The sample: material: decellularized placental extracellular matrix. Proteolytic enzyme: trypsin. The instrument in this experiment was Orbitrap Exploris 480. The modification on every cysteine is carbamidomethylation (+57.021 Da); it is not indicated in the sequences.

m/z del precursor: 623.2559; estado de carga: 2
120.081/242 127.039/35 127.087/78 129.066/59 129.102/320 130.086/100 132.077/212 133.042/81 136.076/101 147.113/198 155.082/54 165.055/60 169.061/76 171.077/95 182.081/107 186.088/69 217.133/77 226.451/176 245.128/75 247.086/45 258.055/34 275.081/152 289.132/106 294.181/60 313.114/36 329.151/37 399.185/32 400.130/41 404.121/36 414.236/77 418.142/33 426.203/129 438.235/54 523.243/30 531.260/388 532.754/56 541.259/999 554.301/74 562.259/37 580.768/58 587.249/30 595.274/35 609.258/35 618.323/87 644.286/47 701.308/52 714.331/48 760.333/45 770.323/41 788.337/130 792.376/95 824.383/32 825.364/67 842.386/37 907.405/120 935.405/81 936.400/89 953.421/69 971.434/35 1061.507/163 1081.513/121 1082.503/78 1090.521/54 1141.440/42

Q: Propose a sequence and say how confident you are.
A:
1. NCEQCKPFY (0.99)

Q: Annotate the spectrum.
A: 120.081 immonium F, 133.042 immonium C(cam), 136.076 immonium Y, 182.081 y1, 247.086 a2, 258.055 b2-NH3, 275.081 b2, 329.151 y2, 404.121 b3, 426.203 y3, 554.301 y4, 714.331 y5, 825.364 y6-NH3, 842.386 y6, 953.421 y7-H2O, 971.434 y7

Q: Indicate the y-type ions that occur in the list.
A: y1, y2, y3, y4, y5, y6 and y7.

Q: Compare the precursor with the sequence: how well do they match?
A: The error is +1.5 ppm, given a calculated m/z of 623.2550.

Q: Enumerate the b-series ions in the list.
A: b2 and b3.

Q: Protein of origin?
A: Laminin subunit beta-1 (LAMB1, P07942), residues 373 to 381.